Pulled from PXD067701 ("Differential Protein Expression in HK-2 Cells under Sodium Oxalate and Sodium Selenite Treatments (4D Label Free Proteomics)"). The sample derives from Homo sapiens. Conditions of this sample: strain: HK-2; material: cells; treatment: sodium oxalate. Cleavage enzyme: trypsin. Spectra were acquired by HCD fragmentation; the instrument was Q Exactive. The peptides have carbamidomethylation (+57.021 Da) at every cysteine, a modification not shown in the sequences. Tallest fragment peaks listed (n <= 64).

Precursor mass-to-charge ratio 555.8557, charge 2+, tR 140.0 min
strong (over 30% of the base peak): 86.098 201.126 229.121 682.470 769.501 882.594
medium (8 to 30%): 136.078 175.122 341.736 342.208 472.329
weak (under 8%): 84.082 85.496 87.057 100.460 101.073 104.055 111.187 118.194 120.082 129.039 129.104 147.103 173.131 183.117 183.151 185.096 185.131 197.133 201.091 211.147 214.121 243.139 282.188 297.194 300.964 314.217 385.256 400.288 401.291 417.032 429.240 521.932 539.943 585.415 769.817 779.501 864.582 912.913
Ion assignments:
- y1 +R, 175.122
- y3 +LL, 401.291
- y4 +A, 472.329
- y5 +L, 585.415
- y6 +P, 682.470
- y6++, 341.736
- y7 +S, 769.501
- y7++, 385.256
- y8 +L, 882.594
- b2 +DL, 229.121
- b3 +L, 342.208
- b4 +S, 429.240
- y8-H2O, 864.582
- a2, 201.126
- a3, 314.217
- internal-PL-CO, 183.151
- internal-SP, 185.096
- internal-LA, 185.131
- internal-PL, 211.147
- internal-PLA, 282.188
- imm. L/I, 86.098
Call: DLLSPLALLR
Conf.: 99%
Other possibilities: none found
Modifications: none; Monoisotopic mass: 1109.6808 Da; Precursor mass error: +14.4 ppm; Explained intensity: 84%; Bonds covered: 7 of 9; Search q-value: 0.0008; Organism: Homo sapiens; Measured neutral mass: 1109.697 Da; Specificity: one end was not made by the enzyme; Residues whose order the peaks leave open: D1-L2